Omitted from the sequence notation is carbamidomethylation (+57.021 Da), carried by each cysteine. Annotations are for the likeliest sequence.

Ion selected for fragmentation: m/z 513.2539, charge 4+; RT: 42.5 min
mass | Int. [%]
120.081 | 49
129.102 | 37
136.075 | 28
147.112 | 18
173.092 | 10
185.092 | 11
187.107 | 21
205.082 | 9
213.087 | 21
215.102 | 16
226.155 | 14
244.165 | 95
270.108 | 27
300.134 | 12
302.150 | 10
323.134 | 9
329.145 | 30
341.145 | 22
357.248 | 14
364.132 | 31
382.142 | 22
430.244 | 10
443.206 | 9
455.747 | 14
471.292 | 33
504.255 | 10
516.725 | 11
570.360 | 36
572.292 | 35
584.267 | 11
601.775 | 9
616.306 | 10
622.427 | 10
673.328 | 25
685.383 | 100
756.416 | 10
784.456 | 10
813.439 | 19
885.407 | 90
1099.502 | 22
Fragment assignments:
mz,ion
147.112,y1
244.165,y2
357.248,y3
471.292,y4
570.360,y5
685.383,y6
784.456,y7
382.142,b3
129.102,y1-H2O
226.155,y2-H2O
364.132,b3-H2O
185.092,int. PD-CO
187.107,int. DV-CO
213.087,int. PD
215.102,int. DV
270.108,int. GPD
302.150,int. PGF
329.145,int. DVN
341.145,int. GEGP
430.244,int. PGFK
616.306,int. PGFKGE
120.081,F immonium
ID: FSM[Oxidation]PGFKGEGPDVDVNLPK (confidence 90%)
Elemental formula: C92H140N22O29S
Theoretical neutral mass: 2048.9877 Da
Intensity explained: 65%
Bonds covered: 8 of 18
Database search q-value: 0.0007
Species: Homo sapiens

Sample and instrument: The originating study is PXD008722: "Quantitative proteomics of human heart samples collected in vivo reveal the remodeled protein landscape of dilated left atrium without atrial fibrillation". The sample material stems from Homo sapiens. The sample: material: right atrium biopsy; clinical group: mitral valve regurgitation; fraction: 11. Digestion: trypsin. MS instrument: Q Exactive | fragmentation: HCD.